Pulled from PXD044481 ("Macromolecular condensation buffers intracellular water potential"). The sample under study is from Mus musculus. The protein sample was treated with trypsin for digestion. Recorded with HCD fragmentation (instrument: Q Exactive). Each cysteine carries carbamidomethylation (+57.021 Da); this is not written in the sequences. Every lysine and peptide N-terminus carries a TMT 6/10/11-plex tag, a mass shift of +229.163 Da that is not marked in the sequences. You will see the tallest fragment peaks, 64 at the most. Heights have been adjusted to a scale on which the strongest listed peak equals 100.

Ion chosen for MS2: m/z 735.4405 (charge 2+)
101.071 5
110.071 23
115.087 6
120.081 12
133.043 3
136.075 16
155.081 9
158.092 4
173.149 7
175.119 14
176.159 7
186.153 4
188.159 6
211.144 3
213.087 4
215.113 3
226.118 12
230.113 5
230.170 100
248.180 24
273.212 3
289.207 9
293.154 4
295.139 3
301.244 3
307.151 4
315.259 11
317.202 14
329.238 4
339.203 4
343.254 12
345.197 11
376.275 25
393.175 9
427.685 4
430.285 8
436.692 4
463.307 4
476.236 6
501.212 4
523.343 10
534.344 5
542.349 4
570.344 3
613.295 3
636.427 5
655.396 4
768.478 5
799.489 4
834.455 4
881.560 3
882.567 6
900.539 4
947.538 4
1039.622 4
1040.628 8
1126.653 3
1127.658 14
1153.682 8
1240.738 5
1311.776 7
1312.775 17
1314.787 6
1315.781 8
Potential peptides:
  SPGVTYLFK, probability 99%
Modified residues: only the fixed ones
Chemical formula: C65[13C]8H114N12[15N]2O17
Calculated monoisotopic mass: 1468.8695 Da
Matched intensity: 40%
Bonds covered: 6 of 8
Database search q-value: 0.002
Organism: Mus musculus
Cleavage: one end was not made by the enzyme
Stretches of unproven order: P2-V4
Fragment matches: 376.275 -> y1+; 523.343 -> y2+; 636.427 -> y3+; 799.489 -> y4+; 900.539 -> y5+; 1153.682 -> y8+; 317.202 -> b1+; 570.344 -> b4+; 834.455 -> b6+; 947.538 -> b7+; 289.207 -> a1+; 542.349 -> a4+; 120.081 -> imm F; 136.075 -> imm Y; 230.170 -> intact tag